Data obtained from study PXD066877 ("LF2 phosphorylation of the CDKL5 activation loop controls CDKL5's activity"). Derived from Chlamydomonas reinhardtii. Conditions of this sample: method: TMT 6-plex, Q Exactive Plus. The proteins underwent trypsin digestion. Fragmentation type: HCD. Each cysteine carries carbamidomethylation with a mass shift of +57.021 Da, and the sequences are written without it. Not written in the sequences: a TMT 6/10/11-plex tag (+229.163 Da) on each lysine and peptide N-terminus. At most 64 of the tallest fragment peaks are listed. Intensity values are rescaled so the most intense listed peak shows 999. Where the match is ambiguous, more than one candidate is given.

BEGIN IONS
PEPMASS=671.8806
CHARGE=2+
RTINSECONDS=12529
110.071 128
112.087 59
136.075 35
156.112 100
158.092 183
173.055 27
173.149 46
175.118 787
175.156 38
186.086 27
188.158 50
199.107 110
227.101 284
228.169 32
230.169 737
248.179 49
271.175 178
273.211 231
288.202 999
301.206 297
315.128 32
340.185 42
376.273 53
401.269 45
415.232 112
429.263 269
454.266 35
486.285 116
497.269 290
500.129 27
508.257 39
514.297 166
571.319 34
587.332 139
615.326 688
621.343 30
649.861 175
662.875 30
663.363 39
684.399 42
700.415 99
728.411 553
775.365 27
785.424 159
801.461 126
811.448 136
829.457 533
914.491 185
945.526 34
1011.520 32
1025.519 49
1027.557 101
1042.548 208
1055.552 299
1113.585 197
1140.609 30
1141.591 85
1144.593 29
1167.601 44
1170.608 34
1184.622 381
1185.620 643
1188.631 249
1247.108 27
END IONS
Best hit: AQGELTPELR
How sure: 99%
Other possibilities: -
PTMs: only the fixed ones
Theoretical neutral mass: 1341.7455 Da
Cleavages seen: 8 of 9
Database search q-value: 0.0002
Protein: EF-hand domain-containing protein (CHLRE_02g141700v5, A0A2K3E450)
Position in protein: 459-468
Taxon: Chlamydomonas reinhardtii
Neutral mass: 1341.747 Da
Order not fixed by the main ion series: P7-E8
Fragment assignments:
112.087	immonium R-17
158.092	y1-17
175.118	y1
186.086	internal-QG
199.107	internal-TP
227.101	internal-PE
230.169	cleaved tag
271.175	y2-17
273.211	a1
288.202	y2
301.206	b1
315.128	internal-QGE
340.185	internal-PEL
401.269	a2
429.263	b2
486.285	b3
497.269	y4-17
514.297	y4
587.332	a4
615.326	b4
662.875	prec-18(2+)
663.363	prec-17(2+)
700.415	a5
728.411	b5
801.461	a6
811.448	b6-18
829.457	b6
914.491	y8
1025.519	y9-17
1027.557	a8
1042.548	y9
1055.552	b8